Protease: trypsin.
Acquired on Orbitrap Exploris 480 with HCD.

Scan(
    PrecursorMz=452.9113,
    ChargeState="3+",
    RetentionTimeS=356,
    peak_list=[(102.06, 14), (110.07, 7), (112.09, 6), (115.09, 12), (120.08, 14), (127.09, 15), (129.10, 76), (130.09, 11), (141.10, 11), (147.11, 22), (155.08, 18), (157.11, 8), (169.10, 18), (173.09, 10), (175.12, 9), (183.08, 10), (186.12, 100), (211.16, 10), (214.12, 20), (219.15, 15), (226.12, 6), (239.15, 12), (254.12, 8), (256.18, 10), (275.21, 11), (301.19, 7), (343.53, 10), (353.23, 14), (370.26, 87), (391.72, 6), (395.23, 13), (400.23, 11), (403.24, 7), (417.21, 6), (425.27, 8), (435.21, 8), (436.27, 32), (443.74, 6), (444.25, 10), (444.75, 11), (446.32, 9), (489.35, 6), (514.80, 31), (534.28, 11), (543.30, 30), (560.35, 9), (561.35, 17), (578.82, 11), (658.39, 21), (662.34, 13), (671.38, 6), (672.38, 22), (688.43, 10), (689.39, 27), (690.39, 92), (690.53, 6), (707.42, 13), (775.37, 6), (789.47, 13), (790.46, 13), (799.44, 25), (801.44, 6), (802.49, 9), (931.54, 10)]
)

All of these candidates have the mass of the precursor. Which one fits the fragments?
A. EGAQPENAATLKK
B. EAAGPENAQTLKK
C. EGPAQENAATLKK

Candidate B.

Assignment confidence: 99%
Ions assigned:
  102.06 a1
  129.10 y1-18
  130.09 y1-17
  147.11 y1
  173.09 a2
  183.08 b2-18
  254.12 b3-18
  275.21 y2
  489.35 y4
  514.80 y9^2+
  543.30 y10^2+
  578.82 y11^2+
  802.49 y7
  931.54 y8